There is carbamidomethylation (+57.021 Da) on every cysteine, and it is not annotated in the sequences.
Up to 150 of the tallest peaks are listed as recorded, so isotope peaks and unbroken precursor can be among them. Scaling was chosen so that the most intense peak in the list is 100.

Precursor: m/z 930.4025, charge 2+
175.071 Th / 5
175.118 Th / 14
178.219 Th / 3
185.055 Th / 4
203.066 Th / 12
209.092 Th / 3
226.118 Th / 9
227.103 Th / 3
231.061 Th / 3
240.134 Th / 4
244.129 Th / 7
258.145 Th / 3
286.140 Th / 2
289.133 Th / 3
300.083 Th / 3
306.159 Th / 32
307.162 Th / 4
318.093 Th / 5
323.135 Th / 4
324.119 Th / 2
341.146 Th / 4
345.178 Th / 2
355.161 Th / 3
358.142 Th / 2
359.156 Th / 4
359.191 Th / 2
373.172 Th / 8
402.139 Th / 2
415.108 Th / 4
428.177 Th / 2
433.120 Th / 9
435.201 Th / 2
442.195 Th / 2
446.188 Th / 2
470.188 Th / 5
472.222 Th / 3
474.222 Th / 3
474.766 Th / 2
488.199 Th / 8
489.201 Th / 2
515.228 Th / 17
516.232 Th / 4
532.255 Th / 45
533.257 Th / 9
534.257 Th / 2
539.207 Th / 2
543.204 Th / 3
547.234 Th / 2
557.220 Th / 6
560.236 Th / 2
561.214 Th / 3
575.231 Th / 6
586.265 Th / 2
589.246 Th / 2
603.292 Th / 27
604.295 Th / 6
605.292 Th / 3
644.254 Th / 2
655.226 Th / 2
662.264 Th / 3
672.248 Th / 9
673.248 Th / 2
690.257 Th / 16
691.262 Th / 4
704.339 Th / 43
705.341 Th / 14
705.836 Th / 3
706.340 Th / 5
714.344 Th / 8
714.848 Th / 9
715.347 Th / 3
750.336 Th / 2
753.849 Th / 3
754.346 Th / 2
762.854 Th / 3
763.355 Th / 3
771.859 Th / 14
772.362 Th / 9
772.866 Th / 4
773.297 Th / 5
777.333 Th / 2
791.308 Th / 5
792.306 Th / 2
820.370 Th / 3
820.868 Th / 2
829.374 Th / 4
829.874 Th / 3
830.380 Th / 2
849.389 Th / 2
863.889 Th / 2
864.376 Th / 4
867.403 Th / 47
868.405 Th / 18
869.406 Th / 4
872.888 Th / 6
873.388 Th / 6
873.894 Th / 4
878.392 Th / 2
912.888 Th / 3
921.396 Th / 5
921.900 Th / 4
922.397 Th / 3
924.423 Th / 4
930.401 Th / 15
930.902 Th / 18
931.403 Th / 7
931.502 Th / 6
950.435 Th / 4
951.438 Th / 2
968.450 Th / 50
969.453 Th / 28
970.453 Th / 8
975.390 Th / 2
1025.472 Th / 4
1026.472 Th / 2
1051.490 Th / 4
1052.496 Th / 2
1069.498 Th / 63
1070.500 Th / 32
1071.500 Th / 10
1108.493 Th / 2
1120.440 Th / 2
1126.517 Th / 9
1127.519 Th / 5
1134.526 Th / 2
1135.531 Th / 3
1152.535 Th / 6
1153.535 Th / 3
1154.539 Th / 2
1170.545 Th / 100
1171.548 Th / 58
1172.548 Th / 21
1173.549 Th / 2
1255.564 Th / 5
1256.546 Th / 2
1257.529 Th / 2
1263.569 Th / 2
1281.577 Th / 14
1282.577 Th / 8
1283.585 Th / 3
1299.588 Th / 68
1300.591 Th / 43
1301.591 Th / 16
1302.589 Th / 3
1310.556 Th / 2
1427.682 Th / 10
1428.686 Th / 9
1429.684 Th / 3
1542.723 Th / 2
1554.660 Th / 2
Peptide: DSN[Deamidated]DKETTTYTAPEMR (99%)
PTMs: deamidation on N3
Elemental formula: C75H118N20O33S
Precursor mass error: +0.7 ppm
Bond coverage: 15 of 15
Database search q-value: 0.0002
Source protein: Hypothetical lipoprotein (Fjoh_0823, A5FLQ8)
Location: 208-223
Measured neutral mass: 1858.790 Da
Residues the ladder does not order: none
Matched peaks: 175.071 (a2) | 175.118 (y1) | 185.055 (b2-H2O) | 203.066 (b2) | 209.092 (int. PE-H2O) | 227.103 (int. PE) | 231.061 (int. N[Deamidated]D) | 240.134 (int. KE-H2O) | 244.129 (int. DK) | 258.145 (int. KE) | 289.133 (y2-NH3) | 300.083 (b3-H2O) | 306.159 (y2) | 307.162 (y2+i) | 318.093 (b3) | 355.161 (int. DKE-H2O) | 358.142 (int. PEM) | 359.156 (int. N[Deamidated]DK) | 359.191 (int. KET) | 373.172 (int. DKE) | 415.108 (b4-H2O) | 433.120 (b4) | 435.201 (y3) | 446.188 (int. SN[Deamidated]DK) | 474.222 (int. DKET) | 488.199 (b9-H2O²⁺) | 515.228 (y4-NH3) | 516.232 (y4-NH3+i) | 532.255 (y4) | 533.257 (y4+i) | 534.257 (y4+2i) | 543.204 (b5-H2O) | 561.214 (b5) | 586.265 (y5-NH3) | 603.292 (y5) | 604.295 (y5+i) | 662.264 (a6) | 672.248 (b6-H2O) | 673.248 (b6-H2O+i) | 690.257 (b6) | 691.262 (b6+i) | 704.339 (y6) | 705.341 (y6+i) | 706.340 (y6+2i) | 714.344 (y12²⁺) | 714.848 (y12²⁺+i) | 715.347 (y12²⁺+2i) | 762.854 (y13-H2O²⁺) | 763.355 (y13-H2O²⁺+i) | 771.859 (y13²⁺) | 772.362 (y13²⁺+i) | 772.866 (y13²⁺+2i) | 773.297 (b7-H2O) | 791.308 (b7) | 792.306 (b7+i) | 820.370 (y14-H2O²⁺) | 820.868 (y14-H2O²⁺+i) | 829.374 (y14²⁺) | 829.874 (y14²⁺+i) | 830.380 (y14²⁺+2i) | 849.389 (y7-H2O) | 863.889 (y15-H2O²⁺) | 864.376 (y15-NH3²⁺) | 867.403 (y7) | 868.405 (y7+i) | 869.406 (y7+2i) | 872.888 (y15²⁺) | 873.388 (y15²⁺+i) | 873.894 (y15²⁺+2i) | 921.396 (parent-H2O²⁺) | 921.900 (parent-H2O²⁺+i) | 922.397 (parent-H2O²⁺+2i) | 930.401 (parent²⁺) | 930.902 (parent²⁺+i) | 931.403 (parent²⁺+2i) | 950.435 (y8-H2O) | 951.438 (y8-H2O+i) | 968.450 (y8) | 969.453 (y8+i) | 970.453 (y8+2i) | 975.390 (b9-H2O) | 1051.490 (y9-H2O) | 1052.496 (y9-H2O+i) | 1069.498 (y9) | 1070.500 (y9+i) | 1071.500 (y9+2i) | 1152.535 (y10-H2O) | 1153.535 (y10-H2O+i) | 1154.539 (y10-H2O+2i) | 1170.545 (y10) | 1171.548 (y10+i) | 1172.548 (y10+2i) | 1173.549 (y10+3i) | 1281.577 (y11-H2O) | 1282.577 (y11-H2O+i) | 1283.585 (y11-H2O+2i) | 1299.588 (y11) | 1300.591 (y11+i) | 1301.591 (y11+2i) | 1302.589 (y11+3i) | 1427.682 (y12) | 1428.686 (y12+i) | 1429.684 (y12+2i) | 1542.723 (y13)

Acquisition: The sample was sourced from Flavobacterium johnsoniae UW101. Digested with trypsin. The mass spectrometer used for acquisition was Orbitrap Fusion Lumos.